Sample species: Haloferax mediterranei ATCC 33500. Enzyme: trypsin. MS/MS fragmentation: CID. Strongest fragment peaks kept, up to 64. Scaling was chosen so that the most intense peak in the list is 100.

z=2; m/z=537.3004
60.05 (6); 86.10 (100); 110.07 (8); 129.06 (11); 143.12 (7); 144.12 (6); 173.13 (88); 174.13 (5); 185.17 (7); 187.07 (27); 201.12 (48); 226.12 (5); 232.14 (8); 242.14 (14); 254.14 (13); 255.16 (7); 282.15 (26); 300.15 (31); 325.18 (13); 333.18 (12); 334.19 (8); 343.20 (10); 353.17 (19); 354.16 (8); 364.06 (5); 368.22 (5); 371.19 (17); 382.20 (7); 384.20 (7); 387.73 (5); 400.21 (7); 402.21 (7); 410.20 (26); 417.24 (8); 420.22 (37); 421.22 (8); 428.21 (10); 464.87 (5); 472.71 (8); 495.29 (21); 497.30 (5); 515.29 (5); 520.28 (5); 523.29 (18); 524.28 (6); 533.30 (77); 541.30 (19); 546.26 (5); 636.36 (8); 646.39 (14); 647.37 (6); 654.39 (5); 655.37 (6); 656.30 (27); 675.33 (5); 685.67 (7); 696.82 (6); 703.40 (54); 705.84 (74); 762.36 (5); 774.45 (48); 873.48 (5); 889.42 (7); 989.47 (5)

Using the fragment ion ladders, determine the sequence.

Since the precursor at m/z 537.3004 has charge 2+, its neutral mass is 1072.586 Da.

From the C-terminus, the y series, with water plus one proton (19.018) as its origin:
y2 232.14: +213.12 = a gap consistent with G + R, or N + V
y3 333.18: +101.04 = T
y4 420.22: +87.04 = S
y5 533.30: +113.08 = L/I
y6 646.39: +113.09 = L/I
y7 703.40: +57.01 = G
y8 774.45: +71.05 = A
From the last y ion to the whole peptide (MH+): 299.14 = a gap consistent with L/I + W

Reading from the N-terminal end, the b series starts at a proton (1.007):
b? 187.07: +186.06 = a gap consistent with W, or A + D, or E + G
b? 300.15: +113.08 = L/I
b? 371.19: +71.04 = A
b? 428.21: +57.02 = G
b? 541.30: +113.09 = L/I
b? 654.39: +113.09 = L/I

Result: [gap 186.06]LAGLLST[gap 213.12], incomplete where a mass is shown. L = Leu or Ile.

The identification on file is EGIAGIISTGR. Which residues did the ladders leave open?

Gap 186.06 -> EG (186.064)
Gap 213.12 -> GR (213.123)
The peptide's calculated mass is 1072.588 Da.

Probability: 99%
Matched peaks:
| m/z | ion |
|---|---|
| 232.14 | y2 |
| 333.18 | y3 |
| 420.22 | y4 |
| 533.30 | y5 |
| 646.39 | y6 |
| 703.40 | y7 |
| 774.45 | y8 |
| 387.73 | y8(2+) |
| 187.07 | b2 |
| 300.15 | b3 |
| 371.19 | b4 |
| 428.21 | b5 |
| 541.30 | b6 |
| 654.39 | b7 |
| 402.21 | y4-H2O |
| 515.29 | y5-H2O |
| 343.20 | y7-H2O(2+) |
| 282.15 | b3-H2O |
| 410.20 | b5-H2O |
| 523.29 | b6-H2O |
| 636.36 | b7-H2O |
| 173.13 | IS-CO internal |
| 201.12 | IS internal |
| 86.10 | imm L/I |
| 174.13 | IS-CO internal+i |